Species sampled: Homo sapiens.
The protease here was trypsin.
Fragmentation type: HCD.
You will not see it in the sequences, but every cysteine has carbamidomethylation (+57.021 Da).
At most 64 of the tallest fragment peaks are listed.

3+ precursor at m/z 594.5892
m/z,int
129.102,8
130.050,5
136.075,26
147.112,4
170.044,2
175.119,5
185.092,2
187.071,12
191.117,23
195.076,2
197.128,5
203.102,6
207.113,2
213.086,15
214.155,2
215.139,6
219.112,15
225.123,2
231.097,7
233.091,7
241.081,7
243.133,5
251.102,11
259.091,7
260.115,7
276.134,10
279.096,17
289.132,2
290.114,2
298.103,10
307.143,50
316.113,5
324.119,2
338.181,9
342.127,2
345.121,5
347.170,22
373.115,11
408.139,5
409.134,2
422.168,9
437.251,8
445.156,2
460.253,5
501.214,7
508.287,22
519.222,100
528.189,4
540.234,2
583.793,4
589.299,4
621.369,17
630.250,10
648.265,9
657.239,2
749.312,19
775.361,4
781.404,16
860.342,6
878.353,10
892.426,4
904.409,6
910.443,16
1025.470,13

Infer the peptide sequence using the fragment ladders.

Given a precursor m/z of 594.5892 and a charge of 3+, the neutral mass equals 1780.746 Da.

y ladder from the C-terminus, baseline water + proton = 19.018:
y1 147.112: +128.094 = K
y2 307.143: +160.031 = C(+57.02)
y3 422.168: +115.025 = D
y4 519.222: +97.054 = P
y5 648.265: +129.043 = E
y6 749.312: +101.047 = T
y7 878.353: +129.041 = E
Remainder from the last y ion to MH+: 903.40 = an open gap

Beginning at a proton (1.007), read the b ions from the N-terminus:
b2 219.112: +218.105 = a gap, perhaps A + F
b3 347.170: +128.058 = Q
b4 460.253: +113.083 = L/I
b5 589.299: +129.046 = E
b? 775.361: +186.062 = a gap, perhaps W, or A + D, or E + G
b? 904.409: +129.048 = E

From these steps alone: [218.105]QLE[186.062]EETEPDCK. L is written for L/I.

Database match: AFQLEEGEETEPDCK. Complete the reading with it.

218.105 = AF (calculated 218.106)
186.062 = EG (calculated 186.064)
Peptide mass: 1780.746 Da (calculated).

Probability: 0.99
Peak labels:
  519.222 y4
  307.143 y2
  191.117 a2
  347.170 b3
  749.312 y6
  213.086 int PD
  219.112 b2
  187.071 int EG
  373.115 int PDC
  298.103 int EEG-H2O
  630.250 y5-H2O
  276.134 int FQ
  878.353 y7
  648.265 y5
  422.168 y3
  129.102 y1-H2O
  241.081 int EE-H2O
  231.097 int ET
  501.214 y4-H2O
  260.115 y4++
  259.091 int EE
  215.139 int LE-CO
  203.102 int ET-CO
  860.342 y7-H2O
  904.409 b8
  316.113 int EEG
  460.253 b4
  243.133 int LE
  589.299 b5
  147.112 y1
  775.361 b7
  185.092 int PD-CO
  342.127 int EPD
  289.132 y2-H2O
  290.114 y2-NH3
  225.123 int LE-H2O
  445.156 int EEGE
  324.119 int EPD-H2O